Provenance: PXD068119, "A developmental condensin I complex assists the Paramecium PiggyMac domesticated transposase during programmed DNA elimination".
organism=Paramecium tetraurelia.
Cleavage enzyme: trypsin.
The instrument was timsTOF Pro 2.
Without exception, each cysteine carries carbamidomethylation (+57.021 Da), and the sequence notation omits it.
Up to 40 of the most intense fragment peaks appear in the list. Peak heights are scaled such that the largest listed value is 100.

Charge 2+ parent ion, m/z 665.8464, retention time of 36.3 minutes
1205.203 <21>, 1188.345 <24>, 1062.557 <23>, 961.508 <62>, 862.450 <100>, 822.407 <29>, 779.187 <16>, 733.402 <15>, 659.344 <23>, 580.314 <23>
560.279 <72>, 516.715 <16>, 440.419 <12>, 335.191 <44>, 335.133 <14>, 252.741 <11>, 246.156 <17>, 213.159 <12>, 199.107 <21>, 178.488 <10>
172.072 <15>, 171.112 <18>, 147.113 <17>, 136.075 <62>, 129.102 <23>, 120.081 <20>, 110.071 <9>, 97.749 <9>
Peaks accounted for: 147.113 = y1; 335.191 = y3; 733.402 = y7; 862.450 = y8; 961.508 = y9; 1062.557 = y10; 580.314 = y11++; 172.072 = b2; 129.102 = y1-H2O; 171.112 = PT-CO internal; 199.107 = PT internal; 213.159 = VI internal
Candidate: GNPTVEADVITSK [99%]
Formula: C56H95N15O22
Theoretical neutral mass: 1329.6776 Da
Precursor mass error: +0.5 ppm
Backbone bonds with an ion: 7 of 12
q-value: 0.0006
Observed mass: 1329.678 Da
Order taken from the database: G1-N2, A7-I10, T11-S12